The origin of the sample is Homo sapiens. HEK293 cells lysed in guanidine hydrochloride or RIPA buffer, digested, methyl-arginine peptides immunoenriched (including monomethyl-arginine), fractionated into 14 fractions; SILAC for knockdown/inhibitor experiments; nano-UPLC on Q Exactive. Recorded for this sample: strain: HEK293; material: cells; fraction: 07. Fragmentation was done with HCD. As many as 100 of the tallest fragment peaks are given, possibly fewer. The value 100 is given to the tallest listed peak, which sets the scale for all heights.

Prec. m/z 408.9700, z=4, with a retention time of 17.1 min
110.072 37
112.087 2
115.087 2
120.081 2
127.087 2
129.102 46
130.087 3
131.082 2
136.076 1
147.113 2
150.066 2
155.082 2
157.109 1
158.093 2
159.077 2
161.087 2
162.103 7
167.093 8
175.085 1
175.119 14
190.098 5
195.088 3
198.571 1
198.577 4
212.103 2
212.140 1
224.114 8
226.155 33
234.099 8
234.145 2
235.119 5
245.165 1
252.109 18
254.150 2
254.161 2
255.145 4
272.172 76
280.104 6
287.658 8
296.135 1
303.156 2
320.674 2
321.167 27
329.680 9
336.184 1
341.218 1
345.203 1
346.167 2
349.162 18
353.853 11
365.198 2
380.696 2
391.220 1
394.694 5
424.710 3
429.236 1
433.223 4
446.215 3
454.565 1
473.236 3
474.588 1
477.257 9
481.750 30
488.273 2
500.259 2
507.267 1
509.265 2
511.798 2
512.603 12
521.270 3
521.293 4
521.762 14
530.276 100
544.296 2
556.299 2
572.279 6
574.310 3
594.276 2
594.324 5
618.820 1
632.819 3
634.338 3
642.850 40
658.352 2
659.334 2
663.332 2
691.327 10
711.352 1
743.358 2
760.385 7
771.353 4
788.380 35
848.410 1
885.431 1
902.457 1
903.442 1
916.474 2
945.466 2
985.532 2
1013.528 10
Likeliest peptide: PGGHPKPPHRGGGEPR
Probability: 99%
Modified residues: none | Matched intensity: 67% | Bond coverage: 11 of 15 | From protein: Splicing factor, proline- and glutamine-rich (SFPQ, P23246) | Position in protein: 227-242 | Taxon: Homo sapiens | Precursor neutral mass: 1631.851 Da | Order not fixed by the main ion series: H9-R10, G11-E14
Annotation:
| m/z | ion |
|---|---|
| 175.119 | y1 |
| 272.172 | y2 |
| 572.279 | y6 |
| 433.223 | y8²⁺ |
| 481.750 | y9²⁺ |
| 530.276 | y10²⁺ |
| 353.853 | y10³⁺ |
| 594.324 | y11²⁺ |
| 642.850 | y12²⁺ |
| 474.588 | y13³⁺ |
| 512.603 | y15³⁺ |
| 155.082 | b2 |
| 212.103 | b3 |
| 349.162 | b4 |
| 175.085 | b4²⁺ |
| 446.215 | b5 |
| 574.310 | b6 |
| 287.658 | b6²⁺ |
| 336.184 | b7²⁺ |
| 454.565 | b14³⁺ |
| 157.109 | y1-H2O |
| 158.093 | y1-NH3 |
| 254.161 | y2-H2O |
| 255.145 | y2-NH3 |
| 711.352 | y7-NH3 |
| 848.410 | y8-NH3 |
| 424.710 | y8-NH3²⁺ |
| 945.466 | y9-NH3 |
| 473.236 | y9-NH3²⁺ |
| 521.270 | y10-H2O²⁺ |
| 521.762 | y10-NH3²⁺ |
| 634.338 | y12-NH3²⁺ |
| 556.299 | b6-H2O |
| 127.087 | a2 |
| 321.167 | a4 |
| 167.093 | internal-GH-CO |
| 195.088 | internal-GH |
| 226.155 | internal-PK |
| 235.119 | internal-HP |
| 252.109 | internal-GGH |
| 391.220 | internal-PHR |
| 488.273 | internal-PPHR |
| 110.072 | imm(H) |
| 112.087 | imm(R-NH3) |